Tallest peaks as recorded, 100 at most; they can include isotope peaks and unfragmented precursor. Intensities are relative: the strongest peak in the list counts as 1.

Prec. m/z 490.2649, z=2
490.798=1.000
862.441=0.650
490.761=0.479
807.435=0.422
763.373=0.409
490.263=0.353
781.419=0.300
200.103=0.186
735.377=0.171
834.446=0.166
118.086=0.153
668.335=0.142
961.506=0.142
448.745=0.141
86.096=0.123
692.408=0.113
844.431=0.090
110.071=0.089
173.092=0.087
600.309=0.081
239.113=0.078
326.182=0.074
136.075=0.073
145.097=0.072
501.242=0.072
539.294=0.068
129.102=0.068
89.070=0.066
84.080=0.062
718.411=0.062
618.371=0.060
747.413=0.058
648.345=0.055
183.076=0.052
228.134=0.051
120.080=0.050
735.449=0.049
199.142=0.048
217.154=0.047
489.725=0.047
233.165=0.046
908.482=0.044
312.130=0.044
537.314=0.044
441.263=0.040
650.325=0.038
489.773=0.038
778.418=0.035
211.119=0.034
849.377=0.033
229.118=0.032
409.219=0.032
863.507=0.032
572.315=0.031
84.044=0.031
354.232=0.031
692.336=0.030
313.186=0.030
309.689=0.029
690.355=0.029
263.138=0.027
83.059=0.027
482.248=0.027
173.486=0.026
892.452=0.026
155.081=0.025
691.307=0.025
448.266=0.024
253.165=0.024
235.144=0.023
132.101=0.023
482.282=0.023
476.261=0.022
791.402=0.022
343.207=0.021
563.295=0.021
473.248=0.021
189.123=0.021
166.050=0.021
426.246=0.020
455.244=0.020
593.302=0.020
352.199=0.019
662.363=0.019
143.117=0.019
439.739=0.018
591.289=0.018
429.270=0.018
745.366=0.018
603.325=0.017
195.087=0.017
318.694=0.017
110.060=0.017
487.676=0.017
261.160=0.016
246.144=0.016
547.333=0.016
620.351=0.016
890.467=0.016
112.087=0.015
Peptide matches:
* ATDGRVYVV	confident
Modified residues: none
Molecular formula: C43H70N12O14
Calculated mass: 978.5134 Da
Intensity explained: 40%
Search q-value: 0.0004
Source protein: Actin maturation protease (ACTMAP, Q5BKX5)
Position in protein: 320-328
Organism: Homo sapiens
Neutral mass: 978.515 Da
Stretches of unproven order: G4-R5
Labelled peaks: 112.087 imm R-NH3; 118.086 y1; 136.075 imm Y; 145.097 a2; 155.081 b2-H2O; 173.092 b2; 199.142 y2-H2O; 217.154 y2; 473.248 a5; 476.261 internal GRVY; 490.263 p^2+; 501.242 b5; 572.315 a6; 600.309 b6; 692.408 y6; 735.377 a7; 745.366 b7-H2O; 763.373 b7; 807.435 y7; 834.446 a8; 844.431 b8-H2O; 862.441 b8; 890.467 y8-H2O; 908.482 y8

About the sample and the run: Origin (species): Homo sapiens. Note that the peptides were measured with no protease digestion. What were the spectra measured on? Orbitrap Fusion.